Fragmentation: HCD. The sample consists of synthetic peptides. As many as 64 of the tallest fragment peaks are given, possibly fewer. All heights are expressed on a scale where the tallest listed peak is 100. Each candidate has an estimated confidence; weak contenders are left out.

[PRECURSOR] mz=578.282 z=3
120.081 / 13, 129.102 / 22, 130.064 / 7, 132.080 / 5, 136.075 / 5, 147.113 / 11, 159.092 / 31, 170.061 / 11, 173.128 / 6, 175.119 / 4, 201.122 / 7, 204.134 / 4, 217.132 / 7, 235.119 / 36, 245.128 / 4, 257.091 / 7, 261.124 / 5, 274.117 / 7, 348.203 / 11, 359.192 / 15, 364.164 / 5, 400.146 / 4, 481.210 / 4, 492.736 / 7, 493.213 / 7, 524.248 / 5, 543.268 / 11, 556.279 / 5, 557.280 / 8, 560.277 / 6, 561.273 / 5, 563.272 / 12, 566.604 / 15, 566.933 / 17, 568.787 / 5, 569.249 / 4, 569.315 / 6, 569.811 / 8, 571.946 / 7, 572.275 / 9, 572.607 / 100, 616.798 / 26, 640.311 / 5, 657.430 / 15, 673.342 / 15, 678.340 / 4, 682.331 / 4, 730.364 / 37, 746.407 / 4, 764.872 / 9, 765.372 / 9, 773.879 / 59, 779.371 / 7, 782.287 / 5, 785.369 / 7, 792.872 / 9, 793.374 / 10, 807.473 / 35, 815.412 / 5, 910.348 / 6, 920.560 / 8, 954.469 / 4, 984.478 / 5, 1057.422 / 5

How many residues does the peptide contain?
Its length is 15 residues.

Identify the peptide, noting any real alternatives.
1. WSNLFTSEKGSHPDK (0.99)

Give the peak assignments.
572.607 -> parent-NH3^3 | 773.879 -> y14^2 | 730.364 -> y13^2 | 235.119 -> internal-HP | 159.092 -> W immonium | 616.798 -> y11^2 | 129.102 -> y1-H2O | 359.192 -> y3 | 673.342 -> y12^2 | 120.081 -> F immonium | 543.268 -> y10^2 | 147.113 -> y1 | 765.372 -> y14-NH3^2 | 572.275 -> parent-H2O^3 | 764.872 -> y14-H2O^2 | 492.736 -> y9^2 | 274.117 -> b2 | 640.311 -> y6 | 984.478 -> y9